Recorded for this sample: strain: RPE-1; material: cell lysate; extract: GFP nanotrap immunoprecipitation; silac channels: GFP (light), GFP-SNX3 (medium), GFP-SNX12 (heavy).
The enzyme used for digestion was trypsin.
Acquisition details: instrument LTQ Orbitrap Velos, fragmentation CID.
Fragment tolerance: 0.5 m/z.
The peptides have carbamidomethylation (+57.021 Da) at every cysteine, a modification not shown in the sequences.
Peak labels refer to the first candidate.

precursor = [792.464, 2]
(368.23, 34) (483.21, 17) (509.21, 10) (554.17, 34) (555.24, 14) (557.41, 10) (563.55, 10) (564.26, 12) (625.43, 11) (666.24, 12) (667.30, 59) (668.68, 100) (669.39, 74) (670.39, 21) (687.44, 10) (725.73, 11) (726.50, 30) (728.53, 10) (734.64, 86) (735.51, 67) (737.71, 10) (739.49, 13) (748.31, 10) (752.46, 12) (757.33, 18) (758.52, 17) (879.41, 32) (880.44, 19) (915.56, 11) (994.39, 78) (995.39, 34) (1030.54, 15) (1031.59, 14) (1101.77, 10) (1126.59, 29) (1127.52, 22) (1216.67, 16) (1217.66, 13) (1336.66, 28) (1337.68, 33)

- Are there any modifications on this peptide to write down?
  Yes. To be listed: a SILAC label on K2, a SILAC label on K5 and a SILAC label on K14.

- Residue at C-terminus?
  That is lysine (K).

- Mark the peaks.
  368.23: y3
483.21: y4
554.17: y5
667.30: y6
879.41: y8
994.39: y9
1126.59: y10
564.26: y10^2
1336.66: y12
668.68: y12^2
1030.54: b9
1101.77: b10
1216.67: b11
687.44: b6-H2O
555.24: y5 13C
880.44: y8 13C
995.39: y9 13C
1127.52: y10 13C
1217.66: b11 13C

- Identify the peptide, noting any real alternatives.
  DK[Label:2H(4)]PLK[Label:2H(4)]DVIIADCGK[Label:2H(4)], very high

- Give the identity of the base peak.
  mz=668.68; ion=y12^2; description=the last 12 residues (PLKDVIIADCGK), charge 2+

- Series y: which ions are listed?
  y3, y4, y5, y6, y8, y9, y10 and y12.